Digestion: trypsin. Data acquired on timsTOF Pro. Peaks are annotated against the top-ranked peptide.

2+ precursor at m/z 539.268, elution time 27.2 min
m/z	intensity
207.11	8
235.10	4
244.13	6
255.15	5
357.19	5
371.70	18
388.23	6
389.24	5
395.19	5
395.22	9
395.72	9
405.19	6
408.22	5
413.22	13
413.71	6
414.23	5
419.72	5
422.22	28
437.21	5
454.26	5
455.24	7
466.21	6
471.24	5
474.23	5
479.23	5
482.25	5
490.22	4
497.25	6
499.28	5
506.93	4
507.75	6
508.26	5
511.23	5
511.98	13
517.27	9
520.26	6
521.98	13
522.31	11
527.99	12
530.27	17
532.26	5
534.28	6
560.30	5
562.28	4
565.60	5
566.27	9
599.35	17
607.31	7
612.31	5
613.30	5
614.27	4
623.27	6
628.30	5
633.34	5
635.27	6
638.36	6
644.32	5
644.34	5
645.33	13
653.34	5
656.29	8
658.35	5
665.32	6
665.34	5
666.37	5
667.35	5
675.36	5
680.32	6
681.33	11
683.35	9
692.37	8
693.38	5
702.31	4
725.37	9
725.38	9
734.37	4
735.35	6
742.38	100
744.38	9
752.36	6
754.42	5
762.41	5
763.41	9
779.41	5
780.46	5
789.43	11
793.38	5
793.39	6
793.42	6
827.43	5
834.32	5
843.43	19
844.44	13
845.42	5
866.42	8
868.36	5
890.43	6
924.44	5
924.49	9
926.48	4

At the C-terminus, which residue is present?
Arginine, i.e. R.

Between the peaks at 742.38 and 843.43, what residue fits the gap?
The spacing of 101.05 matches threonine (T), whose residue mass is 101.05.

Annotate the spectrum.
207.11 = a2, 371.70 = y7++, 388.23 = y4, 413.22 = y8-H2O++, 413.71 = y8-NH3++, 422.22 = y8++, 517.27 = y5, 530.27 = precursor-H2O++, 628.30 = y6-NH3, 645.33 = y6, 742.38 = y7, 843.43 = y8

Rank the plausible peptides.
SFTPQEGVGR
Conf.: 0.99

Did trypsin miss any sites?
No site was missed.

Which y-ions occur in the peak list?
y4, y5, y6, y7 and y8.

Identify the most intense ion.
m/z 742.38 is identified as y7, representing the last 7 residues (PQEGVGR), charge 1+.